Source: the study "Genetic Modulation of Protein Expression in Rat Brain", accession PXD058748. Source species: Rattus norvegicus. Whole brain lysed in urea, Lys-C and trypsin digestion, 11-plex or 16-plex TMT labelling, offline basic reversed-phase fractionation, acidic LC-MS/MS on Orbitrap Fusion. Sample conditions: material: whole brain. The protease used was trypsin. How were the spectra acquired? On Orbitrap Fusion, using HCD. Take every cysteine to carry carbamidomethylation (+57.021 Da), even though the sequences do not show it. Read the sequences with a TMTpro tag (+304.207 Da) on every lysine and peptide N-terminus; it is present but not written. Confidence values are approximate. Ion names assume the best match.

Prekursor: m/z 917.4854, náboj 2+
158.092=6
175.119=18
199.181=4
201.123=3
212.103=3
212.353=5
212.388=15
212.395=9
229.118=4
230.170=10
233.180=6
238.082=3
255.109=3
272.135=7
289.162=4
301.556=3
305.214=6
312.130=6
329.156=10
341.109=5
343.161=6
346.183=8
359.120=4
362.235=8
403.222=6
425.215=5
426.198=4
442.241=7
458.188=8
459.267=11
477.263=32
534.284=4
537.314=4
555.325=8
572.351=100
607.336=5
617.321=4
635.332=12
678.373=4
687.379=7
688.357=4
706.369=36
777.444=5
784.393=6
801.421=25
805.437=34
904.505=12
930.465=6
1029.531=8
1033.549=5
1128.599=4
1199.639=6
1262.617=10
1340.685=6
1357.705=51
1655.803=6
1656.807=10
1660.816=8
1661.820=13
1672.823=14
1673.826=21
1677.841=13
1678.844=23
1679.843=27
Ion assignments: y1 at 175.119, y2 at 289.162, y3 at 346.183, y4 at 459.267, y5 at 572.351, y6 at 687.379, y7 at 801.421, y8 at 930.465, y9 at 1029.531, y10 at 1128.599, y11 at 1199.639, y13 at 1357.705, b1 at 362.235, b2 at 477.263, b3 at 534.284, b4 at 635.332, b5 at 706.369, b6 at 805.437, b7 at 904.505, b8 at 1033.549, b10 at 1262.617, y1-NH3 at 158.092, y2-NH3 at 272.135, y3-NH3 at 329.156, y4-NH3 at 442.241, y5-NH3 at 555.325, y7-NH3 at 784.393, y13-NH3 at 1340.685, b4-H2O at 617.321, b5-H2O at 688.357, a4 at 607.336, a5 at 678.373, a6 at 777.444, int VE-CO at 201.123, int VE at 229.118, int END-H2O at 341.109, int VEN at 343.161, int END at 359.120, int VEND at 458.188, intact tag at 305.214
Peptide: GDGTAVVENDIIGNR
Conf.: 0.99
Competing matches: none
PTMs: only the fixed ones; Monoisotopic mass: 1832.9553 Da; Precursor error: +0.5 ppm; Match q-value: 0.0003; Protein: F-box protein 10 (Fbxo10, A0ABK0LMG6); Protein positions: 837-851